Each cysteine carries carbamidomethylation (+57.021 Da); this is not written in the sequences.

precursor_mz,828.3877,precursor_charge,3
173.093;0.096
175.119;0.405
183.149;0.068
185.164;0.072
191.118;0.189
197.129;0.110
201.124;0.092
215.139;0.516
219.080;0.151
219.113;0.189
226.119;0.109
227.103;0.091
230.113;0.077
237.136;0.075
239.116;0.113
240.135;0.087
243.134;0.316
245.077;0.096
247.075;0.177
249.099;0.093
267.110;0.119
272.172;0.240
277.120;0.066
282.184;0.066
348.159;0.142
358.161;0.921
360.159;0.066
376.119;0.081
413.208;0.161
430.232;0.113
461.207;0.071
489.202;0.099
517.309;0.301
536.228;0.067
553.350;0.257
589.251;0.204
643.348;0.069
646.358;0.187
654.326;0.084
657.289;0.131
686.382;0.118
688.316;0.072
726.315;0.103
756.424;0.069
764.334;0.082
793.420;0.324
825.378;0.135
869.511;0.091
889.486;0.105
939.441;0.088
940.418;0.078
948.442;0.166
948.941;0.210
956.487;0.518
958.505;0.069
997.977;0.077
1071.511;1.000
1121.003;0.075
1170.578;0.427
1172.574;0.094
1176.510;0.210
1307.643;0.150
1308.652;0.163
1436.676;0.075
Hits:
1) LEDMVKDSEEHVDYFETQLR (confidence 99%)
Formula: C107H163N27O39S
Theoretical neutral mass: 2482.1322 Da
Error: +3.6 ppm
Backbone bonds with an ion: 13 of 19
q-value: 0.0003
Organism: Nitrospira moscoviensis
Annotated peaks: y(8) 1071.511, b(3) 358.161, y(7) 956.487, a(2) 215.139, y(9) 1170.578, y(1) 175.119, y(6) 793.420, b(2) 243.134, y(4) 517.309, y(15) 2+ M+1 948.941, b(10) 1176.510, y(5) 646.358, internal DM 247.075, y(15) 2+ 948.442, y(10) M+1 1308.652, internal DM-CO 219.080, y(10) 1307.643, b(11) 2+ 657.289, internal EH 267.110, internal VKDS 430.232, internal EH-CO 239.116, b(4) 489.202, internal ED 245.077, internal EH-H2O 249.099, y(10) 2+ 654.326, b(13) 2+ 764.334, internal EDM 376.119, internal TQ 230.113, y(16) 2+ 997.977, y(18) 2+ 1121.003, y(11) 1436.676, internal HV 237.136, a(4) 461.207, internal FE 277.120

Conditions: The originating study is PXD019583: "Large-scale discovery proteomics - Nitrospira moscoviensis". The sample originates from Nitrospira moscoviensis. Conditions of this sample: strain: M-1; genome: NZ_CP011801.1; material: cells; medium: NOB mineral salts medium with nitrite; setting: membrane bioreactor, steady state; extract: membrane protein fraction (DDM solubilised). For digestion, trypsin was used. For these measurements the instrument was Q Exactive.